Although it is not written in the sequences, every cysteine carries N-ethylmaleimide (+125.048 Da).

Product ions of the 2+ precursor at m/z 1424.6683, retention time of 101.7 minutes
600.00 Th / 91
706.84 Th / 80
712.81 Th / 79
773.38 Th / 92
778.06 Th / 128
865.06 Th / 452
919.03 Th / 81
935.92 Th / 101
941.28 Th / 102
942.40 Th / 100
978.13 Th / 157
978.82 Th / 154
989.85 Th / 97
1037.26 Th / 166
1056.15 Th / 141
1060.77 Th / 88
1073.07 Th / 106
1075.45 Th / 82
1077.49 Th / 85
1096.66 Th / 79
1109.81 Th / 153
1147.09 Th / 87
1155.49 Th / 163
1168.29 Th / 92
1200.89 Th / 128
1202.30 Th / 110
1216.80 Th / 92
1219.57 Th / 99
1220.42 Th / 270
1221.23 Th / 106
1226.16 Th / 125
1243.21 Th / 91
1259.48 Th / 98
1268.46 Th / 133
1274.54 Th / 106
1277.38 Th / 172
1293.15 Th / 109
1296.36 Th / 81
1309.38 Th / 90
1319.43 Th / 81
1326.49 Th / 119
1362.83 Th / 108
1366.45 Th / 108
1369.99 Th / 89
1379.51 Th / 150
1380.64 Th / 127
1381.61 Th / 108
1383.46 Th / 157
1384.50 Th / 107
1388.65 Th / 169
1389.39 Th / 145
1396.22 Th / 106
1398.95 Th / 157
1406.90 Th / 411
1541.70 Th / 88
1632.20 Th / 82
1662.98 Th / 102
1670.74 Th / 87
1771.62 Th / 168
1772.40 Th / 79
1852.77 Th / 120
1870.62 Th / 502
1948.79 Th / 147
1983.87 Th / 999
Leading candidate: TIVFNTNHEVLDGTETVISAGSCTTN
Estimated confidence: 90%
Could also be: none
Mass error: -0.4 ppm | Explained intensity: 41% | Cleavages seen: 11 of 25 | Observed mass: 2847.322 Da | Termini: one end was not made by the enzyme | Residues whose order the peaks leave open: T1-E9, G13-T14, G21-N26
Identified fragments:
600.00 Th / 91 [?]
706.84 Th / 80 [y6]
712.81 Th / 79 [?]
773.38 Th / 92 [?]
778.06 Th / 128 [y7]
865.06 Th / 452 [y8]
919.03 Th / 81 [?]
935.92 Th / 101 [b17++]
941.28 Th / 102 [?]
942.40 Th / 100 [?]
978.13 Th / 157 [y9]
978.82 Th / 154 [?]
989.85 Th / 97 [?]
1037.26 Th / 166 [?]
1056.15 Th / 141 [b9]
1060.77 Th / 88 [?]
1073.07 Th / 106 [?]
1075.45 Th / 82 [?]
1077.49 Th / 85 [y10]
1096.66 Th / 79 [?]
1109.81 Th / 153 [?]
1147.09 Th / 87 [?]
1155.49 Th / 163 [b10]
1168.29 Th / 92 [?]
1200.89 Th / 128 [?]
1202.30 Th / 110 [?]
1216.80 Th / 92 [?]
1219.57 Th / 99 [?]
1220.42 Th / 270 [?]
1221.23 Th / 106 [?]
1226.16 Th / 125 [?]
1243.21 Th / 91 [?]
1259.48 Th / 98 [?]
1268.46 Th / 133 [b11]
1274.54 Th / 106 [?]
1277.38 Th / 172 [?]
1293.15 Th / 109 [?]
1296.36 Th / 81 [?]
1309.38 Th / 90 [?]
1319.43 Th / 81 [?]
1326.49 Th / 119 [?]
1362.83 Th / 108 [?]
1366.45 Th / 108 [b12-NH3]
1369.99 Th / 89 [?]
1379.51 Th / 150 [?]
1380.64 Th / 127 [?]
1381.61 Th / 108 [?]
1383.46 Th / 157 [b12]
1384.50 Th / 107 [b12 13C]
1388.65 Th / 169 [?]
1389.39 Th / 145 [?]
1396.22 Th / 106 [?]
1398.95 Th / 157 [?]
1406.90 Th / 411 [?]
1541.70 Th / 88 [b14]
1632.20 Th / 82 [?]
1662.98 Th / 102 [?]
1670.74 Th / 87 [b15]
1771.62 Th / 168 [b16]
1772.40 Th / 79 [?]
1852.77 Th / 120 [b17-H2O]
1870.62 Th / 502 [b17]
1948.79 Th / 147 [?]
1983.87 Th / 999 [b18]

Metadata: The peptides result from digestion with trypsin. Instrument: Orbitrap Fusion Lumos (fragmentation by CID). Expect fragment mass errors of up to 0.5 m/z.